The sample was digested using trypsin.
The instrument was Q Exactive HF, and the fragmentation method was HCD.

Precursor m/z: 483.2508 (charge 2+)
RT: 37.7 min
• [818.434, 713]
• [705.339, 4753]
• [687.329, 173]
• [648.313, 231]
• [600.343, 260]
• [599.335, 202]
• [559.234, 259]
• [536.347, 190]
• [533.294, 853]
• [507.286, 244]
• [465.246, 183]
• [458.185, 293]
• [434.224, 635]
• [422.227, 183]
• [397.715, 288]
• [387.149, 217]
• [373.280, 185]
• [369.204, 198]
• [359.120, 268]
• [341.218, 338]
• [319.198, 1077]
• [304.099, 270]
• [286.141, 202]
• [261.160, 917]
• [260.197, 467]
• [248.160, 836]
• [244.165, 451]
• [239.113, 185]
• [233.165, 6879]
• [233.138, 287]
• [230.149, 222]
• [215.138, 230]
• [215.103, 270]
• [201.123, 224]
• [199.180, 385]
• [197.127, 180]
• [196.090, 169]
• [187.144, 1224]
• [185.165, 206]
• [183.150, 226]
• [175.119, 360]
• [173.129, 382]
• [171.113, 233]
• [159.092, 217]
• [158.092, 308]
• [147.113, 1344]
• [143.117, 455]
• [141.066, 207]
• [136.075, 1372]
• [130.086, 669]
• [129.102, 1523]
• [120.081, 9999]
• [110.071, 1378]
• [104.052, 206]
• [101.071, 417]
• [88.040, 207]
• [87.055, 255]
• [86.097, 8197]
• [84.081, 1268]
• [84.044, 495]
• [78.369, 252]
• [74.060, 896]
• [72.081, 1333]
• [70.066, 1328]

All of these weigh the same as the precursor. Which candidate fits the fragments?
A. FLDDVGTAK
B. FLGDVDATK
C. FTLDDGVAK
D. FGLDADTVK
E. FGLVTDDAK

B
For the b and y ions, the match counts are 5 for A, 9 for B, 2 for C, 4 for D and 3 for E.

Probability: 99%
Interpreted peaks:
mz,ion
72.081,imm. V
74.060,imm. T
84.081,imm. K-17
86.097,imm. L/I
88.040,imm. D
120.081,imm. F
129.102,y1-18
130.086,y1-17
143.117,int. LG-28
147.113,y1
171.113,int. LG
215.103,int. DV
230.149,y2-18
233.165,a2
248.160,y2
261.160,b2
286.141,int. LGD
319.198,y3
387.149,int. GDVD
434.224,y4
533.294,y5
648.313,y6
687.329,y7-18
705.339,y7
818.434,y8